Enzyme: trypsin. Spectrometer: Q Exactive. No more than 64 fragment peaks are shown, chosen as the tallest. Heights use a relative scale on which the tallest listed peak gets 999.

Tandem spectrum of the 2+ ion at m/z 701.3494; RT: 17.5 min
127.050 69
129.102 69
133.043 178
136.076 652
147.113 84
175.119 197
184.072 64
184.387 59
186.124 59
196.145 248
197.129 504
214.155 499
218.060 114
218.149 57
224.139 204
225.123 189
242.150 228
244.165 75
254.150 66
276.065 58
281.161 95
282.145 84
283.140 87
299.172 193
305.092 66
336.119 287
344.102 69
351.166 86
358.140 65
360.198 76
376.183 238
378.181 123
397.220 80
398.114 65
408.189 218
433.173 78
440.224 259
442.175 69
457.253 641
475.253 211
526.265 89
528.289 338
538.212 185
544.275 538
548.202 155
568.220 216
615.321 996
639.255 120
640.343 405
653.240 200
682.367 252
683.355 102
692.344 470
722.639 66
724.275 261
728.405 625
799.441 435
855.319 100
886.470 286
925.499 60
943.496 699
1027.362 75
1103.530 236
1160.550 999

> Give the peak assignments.
immonium C(cam) 133.043
y1 175.119
a2 214.155
int GC[Carbamidomethyl] 218.060
b2-H2O 224.139
b2-NH3 225.123
b2 242.150
b3-H2O 281.161
b3-NH3 282.145
int APGG 283.140
b3 299.172
int C[Carbamidomethyl]GS 305.092
y4 360.198
y5-NH3 440.224
b4-NH3 442.175
y5 457.253
y6 528.289
y7 615.321
prec-H2O 2+ 692.344
y8 728.405
y9 799.441
y10 886.470
y11 943.496
y12 1103.530
y13 1160.550

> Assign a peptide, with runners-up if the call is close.
QLGC[Carbamidomethyl]GSAISAPGGAR
Confidence: 99%